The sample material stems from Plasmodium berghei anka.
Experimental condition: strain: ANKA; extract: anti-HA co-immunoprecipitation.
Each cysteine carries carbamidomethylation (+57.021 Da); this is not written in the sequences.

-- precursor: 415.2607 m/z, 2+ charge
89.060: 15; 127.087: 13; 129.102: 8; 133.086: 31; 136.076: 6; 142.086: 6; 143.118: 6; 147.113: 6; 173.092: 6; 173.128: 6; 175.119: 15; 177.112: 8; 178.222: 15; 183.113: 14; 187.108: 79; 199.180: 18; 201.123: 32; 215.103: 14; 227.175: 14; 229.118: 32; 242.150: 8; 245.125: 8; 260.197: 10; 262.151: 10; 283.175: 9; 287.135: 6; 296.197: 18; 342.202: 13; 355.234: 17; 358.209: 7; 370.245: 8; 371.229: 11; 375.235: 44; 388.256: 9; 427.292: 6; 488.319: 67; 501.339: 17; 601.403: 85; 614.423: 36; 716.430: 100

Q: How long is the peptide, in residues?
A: Residue count: 7.

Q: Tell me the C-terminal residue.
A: R, arginine.

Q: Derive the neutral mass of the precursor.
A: 828.507 Da, the result of (m/z minus 1.00728) times 2.

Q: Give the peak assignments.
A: y1 at 175.119 | y2 at 262.151 | y3 at 375.235 | y4 at 488.319 | y5 at 601.403 | y6 at 716.430 | b2 at 229.118 | b3 at 342.202 | y2-NH3 at 245.125 | y3-NH3 at 358.209 | a2 at 201.123 | internal II-CO at 199.180 | internal II at 227.175 | internal IILS at 427.292

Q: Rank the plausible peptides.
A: {"IN(+0.98)IILSR": "99%"}

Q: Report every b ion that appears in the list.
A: b2 and b3.

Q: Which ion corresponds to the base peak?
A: Ion: y6. m/z: 716.430. Corresponds to the last 6 residues (NIILSR), charge 1+.